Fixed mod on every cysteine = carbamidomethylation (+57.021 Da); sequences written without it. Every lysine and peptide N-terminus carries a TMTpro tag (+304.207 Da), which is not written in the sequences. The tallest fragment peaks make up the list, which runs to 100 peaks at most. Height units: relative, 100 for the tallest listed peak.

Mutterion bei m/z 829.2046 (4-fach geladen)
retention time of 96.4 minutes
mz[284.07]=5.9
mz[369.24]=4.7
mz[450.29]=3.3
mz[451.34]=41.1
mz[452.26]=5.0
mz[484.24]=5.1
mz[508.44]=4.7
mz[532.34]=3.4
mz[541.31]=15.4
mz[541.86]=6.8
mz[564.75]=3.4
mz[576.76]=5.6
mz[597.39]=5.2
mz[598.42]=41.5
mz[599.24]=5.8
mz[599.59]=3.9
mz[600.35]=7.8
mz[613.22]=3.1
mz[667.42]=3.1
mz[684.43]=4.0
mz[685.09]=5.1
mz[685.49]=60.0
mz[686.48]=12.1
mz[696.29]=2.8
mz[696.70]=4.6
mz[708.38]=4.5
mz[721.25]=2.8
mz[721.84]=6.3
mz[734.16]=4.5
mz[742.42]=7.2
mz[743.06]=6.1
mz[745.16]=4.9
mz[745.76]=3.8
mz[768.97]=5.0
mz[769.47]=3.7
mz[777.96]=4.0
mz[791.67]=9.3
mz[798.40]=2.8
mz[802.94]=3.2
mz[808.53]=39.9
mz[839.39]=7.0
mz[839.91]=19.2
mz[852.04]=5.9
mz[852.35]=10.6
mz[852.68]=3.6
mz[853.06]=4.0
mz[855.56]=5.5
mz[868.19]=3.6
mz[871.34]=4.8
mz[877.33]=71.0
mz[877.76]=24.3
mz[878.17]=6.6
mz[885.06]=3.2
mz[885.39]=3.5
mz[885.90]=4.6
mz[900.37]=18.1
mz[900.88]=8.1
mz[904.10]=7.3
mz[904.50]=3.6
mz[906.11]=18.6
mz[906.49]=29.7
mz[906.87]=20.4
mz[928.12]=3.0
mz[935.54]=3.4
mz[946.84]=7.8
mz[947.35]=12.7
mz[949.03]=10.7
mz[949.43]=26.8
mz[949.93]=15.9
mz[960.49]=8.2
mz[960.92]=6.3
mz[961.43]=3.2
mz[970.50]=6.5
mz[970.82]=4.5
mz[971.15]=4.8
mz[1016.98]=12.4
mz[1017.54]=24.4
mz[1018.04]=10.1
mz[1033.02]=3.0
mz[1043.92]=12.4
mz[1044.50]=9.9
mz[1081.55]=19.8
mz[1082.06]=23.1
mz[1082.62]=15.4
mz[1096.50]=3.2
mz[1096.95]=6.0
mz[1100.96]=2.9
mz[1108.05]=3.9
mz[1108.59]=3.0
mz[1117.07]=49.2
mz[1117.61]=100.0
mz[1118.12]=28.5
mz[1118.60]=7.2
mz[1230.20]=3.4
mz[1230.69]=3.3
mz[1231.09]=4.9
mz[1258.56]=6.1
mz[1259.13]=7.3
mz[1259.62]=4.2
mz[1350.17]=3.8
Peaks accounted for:
mz,ion
451.34,y1 +K
598.42,y2 +F
685.49,y3 +S
855.56,y5 +GI
541.31,y7(2+) +PE
928.12,y14(2+)
904.10,b14(2+)
960.49,b15(2+) +L
1017.54,b16(2+) +I
1117.07,b18(2+) +EA
1230.20,b20(2+) +PE
667.42,y3-H2O
935.54,b6-NH3
1082.06,b17(2+) or y17(2+)
452.26,y1 13C
599.24,y2 13C
686.48,y3 13C
Best hit: GSNLEFSLGYSHPILIEAPEGISFK (99%)
Modifications: only the fixed ones; Molecular formula: C141[13C]14H239N31[15N]4O44; Precursor mass error: +0.1 ppm; Share of listed intensity explained: 27%; Bond coverage: 9 of 24; Protein's organism: Streptomyces formicae; Measured neutral mass: 3312.789 Da

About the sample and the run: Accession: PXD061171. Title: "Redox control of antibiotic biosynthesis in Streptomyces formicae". The sample is from Streptomyces formicae. Experimental condition: material: whole-cell biomass; medium: SFM agar; time: 5 days growth. Digested with trypsin. Mass spectrometer: Orbitrap Eclipse. Fragmentation method: CID. Fragment m/z values are accurate only to about 0.5.